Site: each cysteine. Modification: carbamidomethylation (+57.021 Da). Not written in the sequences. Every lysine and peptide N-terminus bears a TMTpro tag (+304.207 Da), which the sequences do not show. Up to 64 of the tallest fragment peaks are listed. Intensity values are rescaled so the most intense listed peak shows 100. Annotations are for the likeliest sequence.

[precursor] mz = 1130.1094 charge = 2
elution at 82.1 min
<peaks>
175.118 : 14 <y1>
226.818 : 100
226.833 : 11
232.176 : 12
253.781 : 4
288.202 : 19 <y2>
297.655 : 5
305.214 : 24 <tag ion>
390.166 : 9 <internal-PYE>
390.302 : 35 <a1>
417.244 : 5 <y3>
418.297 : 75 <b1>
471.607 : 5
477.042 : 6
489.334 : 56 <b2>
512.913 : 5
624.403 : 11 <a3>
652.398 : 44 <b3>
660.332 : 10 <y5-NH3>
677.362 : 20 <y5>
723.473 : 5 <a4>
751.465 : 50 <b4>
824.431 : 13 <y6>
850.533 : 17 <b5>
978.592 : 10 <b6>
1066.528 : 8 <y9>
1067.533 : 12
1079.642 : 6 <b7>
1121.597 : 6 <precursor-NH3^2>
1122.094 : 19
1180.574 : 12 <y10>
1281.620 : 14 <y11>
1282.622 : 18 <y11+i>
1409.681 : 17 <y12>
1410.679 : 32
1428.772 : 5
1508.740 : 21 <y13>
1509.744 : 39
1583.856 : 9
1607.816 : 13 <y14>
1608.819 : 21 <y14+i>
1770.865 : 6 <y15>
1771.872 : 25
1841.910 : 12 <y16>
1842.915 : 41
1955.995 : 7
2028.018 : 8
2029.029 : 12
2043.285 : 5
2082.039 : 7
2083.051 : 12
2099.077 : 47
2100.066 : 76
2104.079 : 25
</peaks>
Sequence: IAYVVQTNGGQFPYELR
Confidence: confident, 99%
Elemental formula: C98[13C]7H160N24[15N]2O29 | Precursor mass error: +1.0 ppm | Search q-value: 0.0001 | Precursor neutral mass: 2258.204 Da | Order not shown by the fragments: G9-Q11, P13-Y14

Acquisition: The proteins were cleaved with trypsin. The experiment used Orbitrap Fusion Lumos as its mass spectrometer.